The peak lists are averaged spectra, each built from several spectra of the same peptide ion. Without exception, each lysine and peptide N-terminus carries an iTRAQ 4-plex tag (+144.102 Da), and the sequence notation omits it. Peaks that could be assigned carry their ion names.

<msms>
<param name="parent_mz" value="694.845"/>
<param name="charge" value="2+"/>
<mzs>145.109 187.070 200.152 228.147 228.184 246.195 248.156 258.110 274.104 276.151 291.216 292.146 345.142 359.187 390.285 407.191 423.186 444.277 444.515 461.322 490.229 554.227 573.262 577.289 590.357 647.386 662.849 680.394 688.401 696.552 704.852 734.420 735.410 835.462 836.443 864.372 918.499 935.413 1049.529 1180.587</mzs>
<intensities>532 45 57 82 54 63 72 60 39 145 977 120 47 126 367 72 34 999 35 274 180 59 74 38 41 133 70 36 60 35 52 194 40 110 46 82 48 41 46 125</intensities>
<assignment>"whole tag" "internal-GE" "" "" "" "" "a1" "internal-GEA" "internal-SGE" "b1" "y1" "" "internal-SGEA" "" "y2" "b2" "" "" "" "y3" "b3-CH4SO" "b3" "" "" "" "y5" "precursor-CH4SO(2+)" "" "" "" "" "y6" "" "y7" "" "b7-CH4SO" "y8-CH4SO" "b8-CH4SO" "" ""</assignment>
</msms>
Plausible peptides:
* MMM(ox)TSGEAVK 65%
* MM(ox)MTSGEAVK 20%
* M(ox)MMTSGEAVK 15%

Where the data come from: Biological source: Arabidopsis thaliana. The data were collected using HCD fragmentation.